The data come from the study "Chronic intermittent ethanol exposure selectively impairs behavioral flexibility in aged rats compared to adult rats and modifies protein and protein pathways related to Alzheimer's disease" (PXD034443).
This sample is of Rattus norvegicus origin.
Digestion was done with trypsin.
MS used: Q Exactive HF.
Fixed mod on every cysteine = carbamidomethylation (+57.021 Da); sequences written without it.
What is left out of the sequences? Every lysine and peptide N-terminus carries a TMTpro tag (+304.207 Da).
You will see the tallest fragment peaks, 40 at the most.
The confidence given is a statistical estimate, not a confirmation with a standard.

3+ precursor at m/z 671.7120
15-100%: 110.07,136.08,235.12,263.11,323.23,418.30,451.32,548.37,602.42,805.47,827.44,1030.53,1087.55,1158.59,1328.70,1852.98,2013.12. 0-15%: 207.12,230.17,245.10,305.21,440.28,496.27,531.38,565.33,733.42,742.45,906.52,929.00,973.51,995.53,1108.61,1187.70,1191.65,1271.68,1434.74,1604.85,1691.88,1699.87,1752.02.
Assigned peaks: 451.32 (y_1); 548.37 (y_2); 742.45 (y_4); 418.30 (b_1); 531.38 (b_2); 602.42 (b_3); 973.51 (b_7); 1030.53 (b_8); 1087.55 (b_9); 1158.59 (b_10); 1271.68 (b_11); 1328.70 (b_12); 2013.12 (precursor); 207.12 (int HP-CO); 235.12 (int HP); 110.07 (imm H); 305.21 (tag ion)
Ranked matches:
- IIACD[-18.0106]GGGGALGHPK (85%)
- anything else (15%)
Formula: C76[13C]14H147N21[15N]4O24S
Calculated mass: 2012.1123 Da
Share of listed intensity explained: 54%
Backbone bonds with an ion: 11 of 14
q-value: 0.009
Observed mass: 2012.114 Da
Stretches of unproven order: C4-G7